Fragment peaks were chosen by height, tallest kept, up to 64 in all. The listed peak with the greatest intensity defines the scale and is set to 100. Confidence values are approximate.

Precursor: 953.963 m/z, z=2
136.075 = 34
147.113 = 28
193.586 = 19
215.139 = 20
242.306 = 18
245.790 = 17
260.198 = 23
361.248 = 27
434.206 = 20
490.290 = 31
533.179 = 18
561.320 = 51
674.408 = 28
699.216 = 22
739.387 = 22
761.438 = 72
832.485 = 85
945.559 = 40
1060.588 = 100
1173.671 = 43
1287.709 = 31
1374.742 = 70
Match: GSDDGTSNLDLASLAETLK (prob. 99%)
Bonds covered: 13 of 18; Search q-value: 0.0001; Order not shown by the fragments: G1-T6
Assigned peaks:
136.075 = 34 = ?
147.113 = 28 = y1
193.586 = 19 = ?
215.139 = 20 = int(TL)
242.306 = 18 = ?
245.790 = 17 = ?
260.198 = 23 = y2
361.248 = 27 = y3
434.206 = 20 = ?
490.290 = 31 = y4
533.179 = 18 = b6
561.320 = 51 = y5
674.408 = 28 = y6
699.216 = 22 = ?
739.387 = 22 = ?
761.438 = 72 = y7
832.485 = 85 = y8
945.559 = 40 = y9
1060.588 = 100 = y10
1173.671 = 43 = y11
1287.709 = 31 = y12
1374.742 = 70 = y13

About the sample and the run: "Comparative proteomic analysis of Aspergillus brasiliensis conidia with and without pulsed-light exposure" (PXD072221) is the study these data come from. The sample was obtained from Aspergillus brasiliensis CBS 101740. Experimental condition: strain: CBS 101740; material: conidia; treatment: untreated control; dose: 0 J/cm2. Proteolysis: trypsin. Spectra from Q Exactive HF.